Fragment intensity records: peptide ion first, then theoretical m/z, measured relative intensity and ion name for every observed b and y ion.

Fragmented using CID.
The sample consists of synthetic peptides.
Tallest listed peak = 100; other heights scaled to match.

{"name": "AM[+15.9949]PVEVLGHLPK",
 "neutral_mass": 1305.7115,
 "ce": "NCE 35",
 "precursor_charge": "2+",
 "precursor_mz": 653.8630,
 "mass": [219.080, 244.166, 357.250, 415.201, 494.309, 544.244, 544.827, 551.330, 618.344, 643.312, 664.414, 756.396, 763.482, 813.417, 892.525, 950.476, 991.594, 1063.560, 1088.646],
 "rel_int": [4, 4, 3, 2, 2, 3, 100, 10, 3, 2, 4, 4, 7, 2, 9, 4, 1, 9, 45],
 "ann": ["b2", "y2", "y3", "b4", "y4", "b5", "y10^2", "y5", "y11^2", "b6", "y6", "b7", "y7", "b8", "y8", "b9", "y9", "b10", "y10"]}

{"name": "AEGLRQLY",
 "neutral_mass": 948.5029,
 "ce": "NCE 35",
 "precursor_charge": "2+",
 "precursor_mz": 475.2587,
 "mass": [182.081, 201.087, 295.165, 328.180, 371.193, 375.219, 384.722, 439.740, 655.352, 749.430, 768.436],
 "rel_int": [51, 7, 14, 11, 53, 7, 57, 5, 28, 2, 100],
 "ann": ["y1", "b2", "y2", "b6^2", "b4", "y6^2", "b7^2", "y7^2", "b6", "y6", "b7"]}

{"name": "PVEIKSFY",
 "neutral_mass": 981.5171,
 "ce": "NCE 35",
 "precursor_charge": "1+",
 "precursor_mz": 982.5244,
 "mass": [326.171, 329.150, 439.255, 544.277, 567.350, 654.382, 657.361, 786.403, 801.451],
 "rel_int": [27, 1, 40, 23, 41, 29, 27, 11, 100],
 "ann": ["b3", "y2", "b4", "y4", "b5", "b6", "y5", "y6", "b7"]}

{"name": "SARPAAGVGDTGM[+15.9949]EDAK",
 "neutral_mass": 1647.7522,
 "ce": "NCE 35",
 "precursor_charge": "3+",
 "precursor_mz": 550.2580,
 "mass": [218.150, 306.167, 315.178, 333.177, 355.701, 384.212, 412.230, 441.679, 462.219, 470.190, 483.267, 492.249, 519.724, 520.760, 554.305, 594.277, 609.255, 611.326, 658.799, 666.276, 667.798, 710.394, 716.312, 745.849, 751.831, 767.416, 882.443, 939.372],
 "rel_int": [8, 4, 3, 6, 53, 50, 1, 33, 10, 35, 8, 100, 6, 7, 4, 8, 8, 31, 11, 52, 13, 57, 15, 1, 34, 28, 20, 29],
 "ann": ["y2", "b7^2", "b3", "y3", "b8^2", "b9^2", "b4", "y8^2", "y4", "y9^2", "b5", "b11^2", "y10^2", "b12^2", "b6", "b13^2", "y5", "b7", "b14^2", "y6", "y14^2", "b8", "b15^2", "y15^2", "b16^2", "b9", "b10", "y9"]}

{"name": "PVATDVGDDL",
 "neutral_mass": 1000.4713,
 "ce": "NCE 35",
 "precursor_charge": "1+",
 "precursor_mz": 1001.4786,
 "mass": [369.213, 419.177, 484.240, 518.246, 583.309, 633.273, 640.330, 734.320, 755.357, 805.357, 870.384, 904.426],
 "rel_int": [9, 3, 37, 12, 41, 10, 8, 20, 69, 22, 100, 5],
 "ann": ["b4", "y4", "b5", "y5", "b6", "y6", "b7", "y7", "b8", "y8", "b9", "y9"]}

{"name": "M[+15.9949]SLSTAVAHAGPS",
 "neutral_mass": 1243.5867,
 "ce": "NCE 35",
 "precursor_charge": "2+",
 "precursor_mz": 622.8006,
 "mass": [203.103, 235.075, 260.124, 270.132, 319.666, 331.161, 348.159, 355.185, 405.709, 435.191, 449.225, 457.724, 468.220, 493.242, 505.767, 521.753, 536.238, 539.257, 549.283, 570.279, 607.276, 638.326, 706.344, 709.363, 777.381, 810.410, 897.442, 914.440, 985.477, 1010.527, 1042.499, 1097.559],
 "rel_int": [11, 15, 3, 2, 3, 5, 22, 11, 4, 9, 3, 3, 16, 4, 7, 7, 8, 48, 33, 100, 9, 25, 9, 24, 5, 25, 48, 9, 7, 23, 19, 2],
 "ann": ["y2", "b2", "y3", "y6^2", "y7^2", "y4", "b3", "y8^2", "y9^2", "b4", "y10^2", "b9^2", "y5", "b10^2", "y11^2", "b11^2", "b5", "y6", "y12^2", "b12^2", "b6", "y7", "b7", "y8", "b8", "y9", "y10", "b9", "b10", "y11", "b11", "y12"]}